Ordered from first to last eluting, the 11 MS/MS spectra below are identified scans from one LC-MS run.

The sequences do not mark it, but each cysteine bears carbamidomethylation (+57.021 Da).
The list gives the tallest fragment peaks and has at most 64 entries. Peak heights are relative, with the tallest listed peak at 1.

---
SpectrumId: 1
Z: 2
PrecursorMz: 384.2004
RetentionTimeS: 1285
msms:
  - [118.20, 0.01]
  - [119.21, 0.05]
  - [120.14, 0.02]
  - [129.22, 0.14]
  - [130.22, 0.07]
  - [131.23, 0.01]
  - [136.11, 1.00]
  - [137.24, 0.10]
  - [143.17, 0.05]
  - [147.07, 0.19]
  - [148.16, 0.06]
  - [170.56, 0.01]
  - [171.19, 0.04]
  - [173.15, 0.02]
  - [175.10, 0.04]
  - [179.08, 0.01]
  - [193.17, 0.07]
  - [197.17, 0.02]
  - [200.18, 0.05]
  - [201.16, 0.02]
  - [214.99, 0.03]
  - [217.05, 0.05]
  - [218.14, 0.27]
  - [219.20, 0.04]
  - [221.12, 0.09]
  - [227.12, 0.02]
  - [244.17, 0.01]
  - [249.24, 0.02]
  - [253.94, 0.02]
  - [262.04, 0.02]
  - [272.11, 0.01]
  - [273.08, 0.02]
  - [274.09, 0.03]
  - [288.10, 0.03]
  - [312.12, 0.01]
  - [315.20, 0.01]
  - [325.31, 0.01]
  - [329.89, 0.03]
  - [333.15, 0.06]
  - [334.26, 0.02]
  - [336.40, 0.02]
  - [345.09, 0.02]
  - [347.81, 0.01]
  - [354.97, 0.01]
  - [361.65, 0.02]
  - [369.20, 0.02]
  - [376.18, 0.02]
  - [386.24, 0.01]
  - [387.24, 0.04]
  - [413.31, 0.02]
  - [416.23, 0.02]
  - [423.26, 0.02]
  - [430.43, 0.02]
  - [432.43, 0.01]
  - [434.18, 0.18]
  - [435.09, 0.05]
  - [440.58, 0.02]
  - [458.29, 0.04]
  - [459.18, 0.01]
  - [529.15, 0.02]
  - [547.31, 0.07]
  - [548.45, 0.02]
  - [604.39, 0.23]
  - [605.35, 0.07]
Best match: YGITDAK
Confidence in the match: 0.99
Other candidates: none
Species: Methylorubrum extorquens
Explained peaks: {"129.22": "y1-18", "147.07": "y1", "193.17": "a2", "200.18": "y2-18", "218.14": "y2", "221.12": "b2", "274.09": "y5(2+)", "333.15": "y3", "416.23": "y4-18", "434.18": "y4", "547.31": "y5", "548.45": "y5 isotope", "604.39": "y6", "605.35": "y6 isotope"}

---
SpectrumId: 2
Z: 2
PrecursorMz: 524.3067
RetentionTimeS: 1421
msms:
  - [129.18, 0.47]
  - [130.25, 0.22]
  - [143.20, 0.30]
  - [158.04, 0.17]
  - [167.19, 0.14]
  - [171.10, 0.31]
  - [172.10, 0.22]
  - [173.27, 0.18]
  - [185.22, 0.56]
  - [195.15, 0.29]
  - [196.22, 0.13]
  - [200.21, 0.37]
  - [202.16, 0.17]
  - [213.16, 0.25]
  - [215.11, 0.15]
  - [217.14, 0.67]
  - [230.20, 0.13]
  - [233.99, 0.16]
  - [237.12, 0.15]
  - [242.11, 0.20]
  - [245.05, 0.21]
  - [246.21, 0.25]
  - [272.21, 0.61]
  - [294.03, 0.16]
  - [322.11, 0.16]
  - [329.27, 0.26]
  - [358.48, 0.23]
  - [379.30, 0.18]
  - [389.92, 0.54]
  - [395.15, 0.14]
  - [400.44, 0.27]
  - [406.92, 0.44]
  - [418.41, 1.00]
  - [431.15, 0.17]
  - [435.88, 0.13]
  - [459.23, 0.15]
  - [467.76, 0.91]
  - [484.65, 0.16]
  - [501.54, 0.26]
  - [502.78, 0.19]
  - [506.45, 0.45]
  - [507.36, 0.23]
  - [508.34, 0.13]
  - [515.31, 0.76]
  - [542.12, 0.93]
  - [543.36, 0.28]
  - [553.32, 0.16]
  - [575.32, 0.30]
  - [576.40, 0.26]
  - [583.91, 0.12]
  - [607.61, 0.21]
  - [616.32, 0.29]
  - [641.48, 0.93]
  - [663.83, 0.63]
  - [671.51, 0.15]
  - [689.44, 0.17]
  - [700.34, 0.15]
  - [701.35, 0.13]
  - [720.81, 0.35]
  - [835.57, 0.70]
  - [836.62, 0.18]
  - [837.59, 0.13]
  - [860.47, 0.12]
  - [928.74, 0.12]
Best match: IVGHVNVPGR
Confidence in the match: 0.99
Other candidates: none
Explained peaks: {"185.22": "a2", "195.15": "b2-18", "213.16": "b2", "215.11": "y2-17", "329.27": "y3", "379.30": "a4", "389.92": "y7(2+)", "418.41": "y8(2+)", "467.76": "y9(2+)", "506.45": "b5", "515.31": "precursor-18(2+)", "542.12": "y5", "641.48": "y6", "835.57": "y8", "836.62": "y8 isotope"}

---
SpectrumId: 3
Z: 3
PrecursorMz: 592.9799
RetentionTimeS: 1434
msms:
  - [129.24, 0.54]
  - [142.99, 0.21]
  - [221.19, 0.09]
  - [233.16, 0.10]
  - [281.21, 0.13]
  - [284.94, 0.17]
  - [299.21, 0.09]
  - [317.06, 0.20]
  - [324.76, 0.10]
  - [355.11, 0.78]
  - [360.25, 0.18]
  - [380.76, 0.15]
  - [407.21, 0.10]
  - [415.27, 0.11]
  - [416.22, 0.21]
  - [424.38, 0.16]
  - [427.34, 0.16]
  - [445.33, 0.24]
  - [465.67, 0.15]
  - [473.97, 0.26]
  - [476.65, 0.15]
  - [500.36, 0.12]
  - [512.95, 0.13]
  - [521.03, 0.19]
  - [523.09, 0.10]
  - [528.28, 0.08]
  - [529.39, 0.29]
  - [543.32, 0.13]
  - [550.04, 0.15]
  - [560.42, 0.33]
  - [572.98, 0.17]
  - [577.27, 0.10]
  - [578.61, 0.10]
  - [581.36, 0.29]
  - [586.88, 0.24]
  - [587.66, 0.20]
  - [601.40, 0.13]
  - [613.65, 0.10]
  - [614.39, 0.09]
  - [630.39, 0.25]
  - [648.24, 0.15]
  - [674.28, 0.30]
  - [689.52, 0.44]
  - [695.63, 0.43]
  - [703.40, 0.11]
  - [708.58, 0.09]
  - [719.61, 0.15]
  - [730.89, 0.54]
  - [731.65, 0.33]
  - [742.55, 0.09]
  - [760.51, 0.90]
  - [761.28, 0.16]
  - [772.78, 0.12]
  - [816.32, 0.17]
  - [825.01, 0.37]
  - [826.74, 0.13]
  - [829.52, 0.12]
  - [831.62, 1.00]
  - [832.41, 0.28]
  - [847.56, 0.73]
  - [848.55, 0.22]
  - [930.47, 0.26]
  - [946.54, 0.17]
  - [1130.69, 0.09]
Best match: KSTPYAAQVAAEDAARK
Confidence in the match: 0.99
Other candidates: none
Species: Methylorubrum extorquens
Explained peaks: {"129.24": "y1-18", "299.21": "b3-18", "324.76": "b6(2+)", "360.25": "b7(2+)", "380.76": "y7(2+)", "416.22": "y8(2+)", "424.38": "b8(2+)", "427.34": "y4-18", "445.33": "y4", "473.97": "b9(2+)", "543.32": "y5-17", "560.42": "y5", "577.27": "b5", "630.39": "b6-18", "648.24": "b6", "689.52": "y6", "719.61": "b7", "730.89": "y14(2+)", "742.55": "y7-18", "760.51": "y7", "816.32": "b16(2+) or y16-18(2+)", "825.01": "y16(2+)", "829.52": "b8-18", "831.62": "y8", "847.56": "b8", "848.55": "b8 isotope", "930.47": "y9", "946.54": "b9"}

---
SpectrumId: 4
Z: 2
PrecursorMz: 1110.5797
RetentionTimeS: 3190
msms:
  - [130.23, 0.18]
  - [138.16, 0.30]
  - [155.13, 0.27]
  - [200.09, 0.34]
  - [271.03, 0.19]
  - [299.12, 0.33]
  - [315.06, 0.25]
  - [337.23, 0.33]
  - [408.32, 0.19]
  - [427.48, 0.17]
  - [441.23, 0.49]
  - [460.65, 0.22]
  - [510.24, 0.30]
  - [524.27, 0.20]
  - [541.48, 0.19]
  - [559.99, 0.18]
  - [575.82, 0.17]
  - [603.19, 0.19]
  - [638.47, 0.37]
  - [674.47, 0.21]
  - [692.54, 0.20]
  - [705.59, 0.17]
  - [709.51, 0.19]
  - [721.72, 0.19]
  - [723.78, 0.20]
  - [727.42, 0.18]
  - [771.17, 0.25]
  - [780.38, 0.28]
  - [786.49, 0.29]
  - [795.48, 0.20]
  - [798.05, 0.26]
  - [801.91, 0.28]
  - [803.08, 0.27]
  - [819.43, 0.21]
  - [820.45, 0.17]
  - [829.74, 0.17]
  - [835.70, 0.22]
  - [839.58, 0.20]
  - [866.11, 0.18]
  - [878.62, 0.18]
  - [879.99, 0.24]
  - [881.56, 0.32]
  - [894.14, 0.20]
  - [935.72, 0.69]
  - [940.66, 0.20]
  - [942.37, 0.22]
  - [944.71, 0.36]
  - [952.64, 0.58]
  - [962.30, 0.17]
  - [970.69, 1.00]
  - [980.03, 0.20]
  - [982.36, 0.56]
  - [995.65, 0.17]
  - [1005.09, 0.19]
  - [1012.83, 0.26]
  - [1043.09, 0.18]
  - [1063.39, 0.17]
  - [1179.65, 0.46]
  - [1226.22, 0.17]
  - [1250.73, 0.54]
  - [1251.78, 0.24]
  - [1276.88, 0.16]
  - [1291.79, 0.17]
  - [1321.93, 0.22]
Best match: AGAVPNTKPETIAPPAAATEAATA
Confidence in the match: 0.90
Other candidates: none
Species: Methylorubrum extorquens
Explained peaks: {"200.09": "b3", "299.12": "b4", "510.24": "b6", "674.47": "b14(2+)", "819.43": "b9-17", "879.99": "b19(2+)", "944.71": "b20(2+)", "980.03": "b21(2+)", "1179.65": "b12", "1250.73": "b13", "1251.78": "b13 isotope"}

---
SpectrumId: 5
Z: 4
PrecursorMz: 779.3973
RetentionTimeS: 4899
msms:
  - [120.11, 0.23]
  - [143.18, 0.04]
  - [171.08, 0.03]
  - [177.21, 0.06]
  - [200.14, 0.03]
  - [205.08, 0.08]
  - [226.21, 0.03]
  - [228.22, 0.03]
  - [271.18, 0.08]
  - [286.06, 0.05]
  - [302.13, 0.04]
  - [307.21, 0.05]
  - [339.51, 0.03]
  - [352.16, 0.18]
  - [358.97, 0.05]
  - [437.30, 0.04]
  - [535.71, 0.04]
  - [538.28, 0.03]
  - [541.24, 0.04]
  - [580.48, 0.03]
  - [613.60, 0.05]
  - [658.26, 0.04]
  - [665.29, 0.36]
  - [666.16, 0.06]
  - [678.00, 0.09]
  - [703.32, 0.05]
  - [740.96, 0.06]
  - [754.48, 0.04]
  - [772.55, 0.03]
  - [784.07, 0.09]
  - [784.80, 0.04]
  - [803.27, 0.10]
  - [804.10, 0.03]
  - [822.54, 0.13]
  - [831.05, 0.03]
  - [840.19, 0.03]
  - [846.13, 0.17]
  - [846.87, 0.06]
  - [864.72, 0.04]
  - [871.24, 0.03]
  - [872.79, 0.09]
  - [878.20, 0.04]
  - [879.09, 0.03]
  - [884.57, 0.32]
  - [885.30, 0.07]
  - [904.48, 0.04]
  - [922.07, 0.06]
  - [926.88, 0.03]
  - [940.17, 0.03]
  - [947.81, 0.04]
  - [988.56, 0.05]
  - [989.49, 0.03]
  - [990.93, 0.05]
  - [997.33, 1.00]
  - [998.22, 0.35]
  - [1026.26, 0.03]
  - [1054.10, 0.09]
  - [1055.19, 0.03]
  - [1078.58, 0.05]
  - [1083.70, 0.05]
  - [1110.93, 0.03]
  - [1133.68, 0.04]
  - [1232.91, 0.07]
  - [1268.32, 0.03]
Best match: FGFLDADENLPQYHIEAQASLVDRPLR
Confidence in the match: 0.99
Other candidates: none
Explained peaks: {"120.11": "immonium F", "205.08": "b2", "271.18": "y2-17 or y4(2+)", "352.16": "b3", "541.24": "y4", "665.29": "y17(3+)", "678.00": "y12(2+)", "784.07": "y20(3+)", "803.27": "y14(2+)", "822.54": "y21(3+)", "846.13": "y22(3+)", "872.79": "b15-17(2+)", "884.57": "y15(2+)", "997.33": "y17(2+)", "1232.91": "y21(2+)", "1268.32": "y22(2+)"}

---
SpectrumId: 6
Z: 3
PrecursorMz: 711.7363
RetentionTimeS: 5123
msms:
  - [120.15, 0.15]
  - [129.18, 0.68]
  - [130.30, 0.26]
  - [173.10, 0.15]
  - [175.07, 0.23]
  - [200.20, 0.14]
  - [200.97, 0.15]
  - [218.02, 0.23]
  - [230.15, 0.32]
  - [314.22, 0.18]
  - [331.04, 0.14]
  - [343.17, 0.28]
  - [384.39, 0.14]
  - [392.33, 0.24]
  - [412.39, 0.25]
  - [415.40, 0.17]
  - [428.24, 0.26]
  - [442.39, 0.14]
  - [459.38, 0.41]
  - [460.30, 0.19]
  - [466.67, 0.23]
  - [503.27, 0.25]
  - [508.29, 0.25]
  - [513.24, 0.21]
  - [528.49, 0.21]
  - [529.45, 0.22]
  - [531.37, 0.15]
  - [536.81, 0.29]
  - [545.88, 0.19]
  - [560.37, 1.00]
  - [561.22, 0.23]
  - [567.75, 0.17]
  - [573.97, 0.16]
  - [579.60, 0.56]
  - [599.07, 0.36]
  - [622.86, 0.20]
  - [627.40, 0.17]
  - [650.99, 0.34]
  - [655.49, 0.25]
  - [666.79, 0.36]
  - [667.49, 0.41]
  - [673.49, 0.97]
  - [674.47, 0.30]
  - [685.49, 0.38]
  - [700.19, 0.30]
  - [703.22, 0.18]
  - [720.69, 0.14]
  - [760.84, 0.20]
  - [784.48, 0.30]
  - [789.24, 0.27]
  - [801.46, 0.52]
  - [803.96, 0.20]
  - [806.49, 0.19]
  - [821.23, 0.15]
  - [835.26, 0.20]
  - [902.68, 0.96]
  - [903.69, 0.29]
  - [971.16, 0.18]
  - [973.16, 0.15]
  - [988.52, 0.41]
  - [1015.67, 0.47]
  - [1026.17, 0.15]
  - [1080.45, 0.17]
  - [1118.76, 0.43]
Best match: AKLAEQYNSLLTQITQLAK
Confidence in the match: 0.99
Other candidates: none
Species: Methylorubrum extorquens
Explained peaks: {"129.18": "y1-18", "200.20": "b2", "230.15": "y4(2+)", "314.22": "y3-17", "384.39": "b4", "459.38": "y4", "503.27": "b9(2+)", "508.29": "y9(2+)", "513.24": "b5", "560.37": "y5", "561.22": "y5 isotope", "655.49": "y6-18", "666.79": "b12(2+)", "673.49": "y6", "674.47": "y6 isotope", "784.48": "y7-17", "801.46": "y7", "902.68": "y8", "903.69": "y8 isotope", "1015.67": "y9", "1118.76": "b10"}

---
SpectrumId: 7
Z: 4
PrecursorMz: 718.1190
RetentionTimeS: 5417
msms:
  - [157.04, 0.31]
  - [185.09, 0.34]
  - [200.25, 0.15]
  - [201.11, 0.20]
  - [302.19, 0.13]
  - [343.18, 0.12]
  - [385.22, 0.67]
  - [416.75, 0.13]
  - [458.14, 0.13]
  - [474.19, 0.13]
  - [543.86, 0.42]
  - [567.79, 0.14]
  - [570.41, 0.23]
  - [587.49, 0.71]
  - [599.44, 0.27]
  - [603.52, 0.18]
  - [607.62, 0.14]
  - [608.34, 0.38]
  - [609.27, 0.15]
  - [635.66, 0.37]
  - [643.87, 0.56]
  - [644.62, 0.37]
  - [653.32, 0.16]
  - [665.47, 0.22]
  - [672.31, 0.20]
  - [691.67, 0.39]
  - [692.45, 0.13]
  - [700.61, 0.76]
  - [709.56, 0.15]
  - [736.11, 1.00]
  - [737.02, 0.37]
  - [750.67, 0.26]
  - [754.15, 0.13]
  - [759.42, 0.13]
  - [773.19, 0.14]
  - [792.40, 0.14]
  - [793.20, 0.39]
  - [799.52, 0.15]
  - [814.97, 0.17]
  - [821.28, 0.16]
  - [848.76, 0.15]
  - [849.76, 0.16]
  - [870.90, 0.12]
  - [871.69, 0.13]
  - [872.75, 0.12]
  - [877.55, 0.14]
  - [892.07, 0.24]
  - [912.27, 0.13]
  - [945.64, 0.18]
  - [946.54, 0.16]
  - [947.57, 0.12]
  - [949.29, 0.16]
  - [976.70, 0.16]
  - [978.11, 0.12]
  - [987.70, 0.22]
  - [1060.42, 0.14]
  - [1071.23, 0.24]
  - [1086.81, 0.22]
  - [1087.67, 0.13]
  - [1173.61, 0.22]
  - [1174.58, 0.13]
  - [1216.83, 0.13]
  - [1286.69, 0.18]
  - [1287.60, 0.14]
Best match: IADRMEDNLDLIALAETWDNGKPIR
Confidence in the match: 0.99
Other candidates: none
Species: Methylorubrum extorquens
Explained peaks: {"157.04": "a2 or y1-18", "185.09": "b2", "385.22": "y3", "543.86": "y9(2+)", "570.41": "y5", "587.49": "b5 or b10(2+)", "608.34": "y10(2+)", "643.87": "b11(2+) or y11(2+)", "691.67": "b12-18(2+) or y12-18(2+)", "700.61": "y12(2+) or b12(2+)", "736.11": "y13(2+) or b13(2+)", "792.40": "y14(2+) or b14(2+)", "799.52": "y7", "945.64": "b8", "1086.81": "y9", "1087.67": "y9 isotope", "1173.61": "b10", "1174.58": "b10 isotope", "1286.69": "y11 or b11"}

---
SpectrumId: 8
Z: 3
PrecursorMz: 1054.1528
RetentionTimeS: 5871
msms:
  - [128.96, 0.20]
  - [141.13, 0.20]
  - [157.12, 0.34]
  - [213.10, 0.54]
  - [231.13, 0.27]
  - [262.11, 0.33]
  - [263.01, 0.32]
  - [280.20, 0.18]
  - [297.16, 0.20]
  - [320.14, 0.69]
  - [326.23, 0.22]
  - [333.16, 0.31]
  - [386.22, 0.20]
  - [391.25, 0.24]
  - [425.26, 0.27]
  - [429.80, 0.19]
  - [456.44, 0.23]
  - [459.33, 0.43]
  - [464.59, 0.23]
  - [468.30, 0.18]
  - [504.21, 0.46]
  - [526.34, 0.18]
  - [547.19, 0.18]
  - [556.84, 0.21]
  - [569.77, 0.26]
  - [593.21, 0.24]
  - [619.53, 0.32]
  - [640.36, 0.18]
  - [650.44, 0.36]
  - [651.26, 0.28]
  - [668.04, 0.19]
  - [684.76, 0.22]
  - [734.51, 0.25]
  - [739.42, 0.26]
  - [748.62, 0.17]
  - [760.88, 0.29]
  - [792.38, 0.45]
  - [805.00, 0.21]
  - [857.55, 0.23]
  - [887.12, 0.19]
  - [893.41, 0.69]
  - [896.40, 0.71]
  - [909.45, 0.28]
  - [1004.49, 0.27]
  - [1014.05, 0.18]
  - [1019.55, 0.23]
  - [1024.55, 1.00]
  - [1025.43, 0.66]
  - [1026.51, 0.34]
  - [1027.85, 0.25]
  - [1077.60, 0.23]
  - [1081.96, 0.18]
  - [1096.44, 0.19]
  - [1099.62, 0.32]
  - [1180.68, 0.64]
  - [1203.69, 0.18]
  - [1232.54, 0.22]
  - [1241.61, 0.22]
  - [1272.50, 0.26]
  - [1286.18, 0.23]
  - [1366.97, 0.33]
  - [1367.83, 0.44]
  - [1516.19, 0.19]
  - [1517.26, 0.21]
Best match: DFGALLMQHVEEPDLVGEGVMNEGEMASR
Confidence in the match: 0.99
Other candidates: none
Explained peaks: {"157.12": "y1-18", "262.11": "y2", "297.16": "y5(2+)", "320.14": "b3", "333.16": "y3", "391.25": "b4", "504.21": "b5", "556.84": "b10(2+)", "593.21": "y5", "650.44": "y6", "734.51": "b13(2+)", "748.62": "b7", "893.41": "y8", "896.40": "y17(2+)", "1019.55": "b19(2+)", "1024.55": "y9", "1025.43": "y9 isotope", "1180.68": "y11", "1241.61": "b11", "1272.50": "y23(2+)"}

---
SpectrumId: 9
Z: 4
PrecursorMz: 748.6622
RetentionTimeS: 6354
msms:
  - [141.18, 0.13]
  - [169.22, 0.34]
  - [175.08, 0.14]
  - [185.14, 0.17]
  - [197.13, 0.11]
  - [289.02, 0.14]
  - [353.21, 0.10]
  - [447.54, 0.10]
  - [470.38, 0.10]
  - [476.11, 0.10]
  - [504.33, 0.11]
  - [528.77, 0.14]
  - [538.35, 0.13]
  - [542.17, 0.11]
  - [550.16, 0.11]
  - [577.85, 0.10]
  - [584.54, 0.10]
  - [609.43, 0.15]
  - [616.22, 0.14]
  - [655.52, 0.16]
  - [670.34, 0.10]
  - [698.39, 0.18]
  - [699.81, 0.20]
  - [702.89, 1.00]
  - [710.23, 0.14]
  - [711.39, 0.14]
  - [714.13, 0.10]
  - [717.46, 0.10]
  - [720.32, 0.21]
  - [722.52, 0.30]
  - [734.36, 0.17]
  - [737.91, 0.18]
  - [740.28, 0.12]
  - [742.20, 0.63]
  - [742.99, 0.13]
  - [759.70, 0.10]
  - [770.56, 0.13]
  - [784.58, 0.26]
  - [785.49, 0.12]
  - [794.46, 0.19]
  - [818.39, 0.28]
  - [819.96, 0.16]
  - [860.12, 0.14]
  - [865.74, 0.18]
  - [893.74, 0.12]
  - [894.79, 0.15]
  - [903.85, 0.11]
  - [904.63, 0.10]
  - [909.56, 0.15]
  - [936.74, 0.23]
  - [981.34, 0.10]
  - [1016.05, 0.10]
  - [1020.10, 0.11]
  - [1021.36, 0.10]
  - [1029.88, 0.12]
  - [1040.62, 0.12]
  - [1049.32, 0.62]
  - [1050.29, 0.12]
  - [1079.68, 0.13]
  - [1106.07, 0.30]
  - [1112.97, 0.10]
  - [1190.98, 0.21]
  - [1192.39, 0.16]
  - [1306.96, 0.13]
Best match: IAPVCAGLISGFGAHSYVLGLDALAHLLR
Confidence in the match: 0.90
Other candidates: none
Species: Methylorubrum extorquens
Explained peaks: {"175.08": "y1", "185.14": "b2", "538.35": "y4", "609.43": "y5", "717.46": "b15-18(2+)", "722.52": "y6", "794.46": "y23(3+)", "903.85": "y17(2+)", "936.74": "y27(3+)", "1049.32": "y20(2+)", "1106.07": "y21(2+)", "1190.98": "y23(2+)", "1192.39": "b24(2+)"}

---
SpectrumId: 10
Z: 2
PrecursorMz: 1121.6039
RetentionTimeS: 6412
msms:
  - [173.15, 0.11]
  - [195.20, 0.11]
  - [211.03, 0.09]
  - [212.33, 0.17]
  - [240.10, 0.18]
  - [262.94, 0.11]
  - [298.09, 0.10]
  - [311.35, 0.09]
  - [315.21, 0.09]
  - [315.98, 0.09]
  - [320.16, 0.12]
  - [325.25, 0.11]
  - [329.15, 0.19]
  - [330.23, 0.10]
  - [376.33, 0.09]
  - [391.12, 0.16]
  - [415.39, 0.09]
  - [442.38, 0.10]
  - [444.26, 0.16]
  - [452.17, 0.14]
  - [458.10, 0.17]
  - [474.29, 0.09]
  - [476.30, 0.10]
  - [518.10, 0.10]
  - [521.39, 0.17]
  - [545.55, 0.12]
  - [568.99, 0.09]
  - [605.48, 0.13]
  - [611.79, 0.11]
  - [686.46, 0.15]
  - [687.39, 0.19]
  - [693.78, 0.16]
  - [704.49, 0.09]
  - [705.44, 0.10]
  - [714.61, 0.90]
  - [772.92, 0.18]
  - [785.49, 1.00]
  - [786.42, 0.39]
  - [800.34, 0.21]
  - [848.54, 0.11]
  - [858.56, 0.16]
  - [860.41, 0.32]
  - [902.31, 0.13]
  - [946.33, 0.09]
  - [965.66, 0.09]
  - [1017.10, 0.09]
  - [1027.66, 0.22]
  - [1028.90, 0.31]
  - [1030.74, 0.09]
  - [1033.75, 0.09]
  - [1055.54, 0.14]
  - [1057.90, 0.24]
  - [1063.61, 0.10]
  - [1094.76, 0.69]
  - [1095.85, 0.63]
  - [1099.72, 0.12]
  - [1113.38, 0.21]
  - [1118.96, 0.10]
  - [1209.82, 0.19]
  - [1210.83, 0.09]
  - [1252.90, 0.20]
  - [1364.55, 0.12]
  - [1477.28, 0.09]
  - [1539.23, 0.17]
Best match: IAGTVDFLDTDPLVAPLLSER
Confidence in the match: 0.90
Other candidates: none
Explained peaks: {"315.21": "a4", "325.25": "b4-18", "391.12": "y3", "442.38": "b5", "605.48": "y11(2+)", "686.46": "b7-18", "704.49": "b7", "714.61": "y6", "785.49": "y7", "786.42": "y7 isotope", "1033.75": "b10", "1094.76": "y10", "1209.82": "y11", "1210.83": "y11 isotope"}

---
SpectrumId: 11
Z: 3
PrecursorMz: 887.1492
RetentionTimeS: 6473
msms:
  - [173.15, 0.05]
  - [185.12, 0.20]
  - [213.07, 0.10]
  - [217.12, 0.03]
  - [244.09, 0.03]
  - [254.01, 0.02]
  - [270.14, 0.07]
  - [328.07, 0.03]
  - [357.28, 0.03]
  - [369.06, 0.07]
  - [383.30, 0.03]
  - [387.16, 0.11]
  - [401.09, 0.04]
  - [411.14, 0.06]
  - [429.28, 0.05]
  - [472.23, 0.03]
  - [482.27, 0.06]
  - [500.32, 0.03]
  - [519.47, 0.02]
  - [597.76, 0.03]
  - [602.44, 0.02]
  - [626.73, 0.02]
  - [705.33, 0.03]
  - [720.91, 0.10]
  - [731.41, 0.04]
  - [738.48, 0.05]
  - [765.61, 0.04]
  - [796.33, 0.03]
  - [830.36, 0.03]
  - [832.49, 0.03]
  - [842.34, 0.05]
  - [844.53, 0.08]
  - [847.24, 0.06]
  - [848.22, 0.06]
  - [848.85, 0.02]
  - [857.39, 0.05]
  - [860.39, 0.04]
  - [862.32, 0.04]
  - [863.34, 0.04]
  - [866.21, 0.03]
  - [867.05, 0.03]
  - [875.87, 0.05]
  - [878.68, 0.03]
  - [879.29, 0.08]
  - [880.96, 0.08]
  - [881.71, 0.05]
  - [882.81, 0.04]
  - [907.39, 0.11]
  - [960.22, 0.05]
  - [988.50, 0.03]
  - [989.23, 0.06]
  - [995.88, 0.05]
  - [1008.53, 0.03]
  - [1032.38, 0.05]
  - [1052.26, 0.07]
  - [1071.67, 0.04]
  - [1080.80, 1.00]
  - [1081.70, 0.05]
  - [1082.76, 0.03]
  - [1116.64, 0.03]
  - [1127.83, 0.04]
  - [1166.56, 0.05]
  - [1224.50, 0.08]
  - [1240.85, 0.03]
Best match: VIDTAPSYGTAEDVLGLILEGLREK
Confidence in the match: 0.99
Other candidates: none
Explained peaks: {"185.12": "a2", "213.07": "b2", "328.07": "b3", "411.14": "b4-18", "429.28": "b4", "482.27": "b5-18", "500.32": "b5", "602.44": "y5", "720.91": "y20(3+)", "731.41": "y6", "844.53": "y7", "847.24": "b8", "880.96": "precursor-18(3+)", "907.39": "y17(2+)", "1080.80": "y20(2+)", "1166.56": "y22(2+)", "1240.85": "y11"}

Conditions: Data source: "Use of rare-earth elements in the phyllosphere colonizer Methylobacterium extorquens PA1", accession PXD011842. The sample was taken from Methylorubrum extorquens PA1. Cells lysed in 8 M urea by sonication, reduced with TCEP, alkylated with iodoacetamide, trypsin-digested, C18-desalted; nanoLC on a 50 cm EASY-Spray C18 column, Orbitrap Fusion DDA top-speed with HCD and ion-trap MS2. Recorded for this sample: strain: PA1; material: bacterial cells. The proteins underwent trypsin digestion. MS2 spectra: HCD, acquired on Orbitrap Fusion. Expect fragment mass errors of up to 0.5 m/z.